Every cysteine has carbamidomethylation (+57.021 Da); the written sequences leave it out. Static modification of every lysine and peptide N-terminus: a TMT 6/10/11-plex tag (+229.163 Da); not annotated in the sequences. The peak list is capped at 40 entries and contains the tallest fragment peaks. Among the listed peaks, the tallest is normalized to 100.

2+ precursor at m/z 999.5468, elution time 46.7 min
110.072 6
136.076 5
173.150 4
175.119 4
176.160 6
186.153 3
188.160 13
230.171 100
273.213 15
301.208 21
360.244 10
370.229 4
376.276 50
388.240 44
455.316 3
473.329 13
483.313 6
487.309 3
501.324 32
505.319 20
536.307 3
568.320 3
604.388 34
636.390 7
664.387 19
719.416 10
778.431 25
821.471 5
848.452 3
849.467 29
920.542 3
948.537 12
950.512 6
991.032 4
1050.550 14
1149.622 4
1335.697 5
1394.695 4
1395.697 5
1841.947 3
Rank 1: ASLYNAVTTEDVEK
Assignment confidence: 99%
Calculated monoisotopic mass: 1997.0723 Da
Precursor mass error: +3.4 ppm
Protein: Phosphoserine aminotransferase (Psat1, Q99K85)
Residues: 343-356
Taxon: Mus musculus
Annotation: Y immonium = 136.076; whole tag = 230.171; a1 = 273.213; b1 = 301.208; a2 = 360.244; b2-H2O = 370.229; y1 = 376.276; b2 = 388.240; a3 = 473.329; b3-H2O = 483.313; y2-H2O = 487.309; b3 = 501.324; y2 = 505.319; y3 = 604.388; a4 = 636.390; b4 = 664.387; y4 = 719.416; b5 = 778.431; a6 = 821.471; y5 = 848.452; b6 = 849.467; a7 = 920.542; b7 = 948.537; prec-NH3(2+) = 991.032; y7 = 1050.550; y8 = 1149.622; b11 = 1394.695; b11 isotope = 1395.697

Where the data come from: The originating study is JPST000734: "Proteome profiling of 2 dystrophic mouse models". Organism of origin: Mus musculus. The sample: strain: C57BL/6 background; material: tibialis anterior muscle; health: mixed: healthy and Duchenne muscular dystrophy models; time: 16 weeks of age; multiplexed genotypes: wild type, mdx, mdx52 (3 mice each); fraction: IEF fraction 33. Protease used: trypsin. Fragmentation: HCD; instrument: Q Exactive.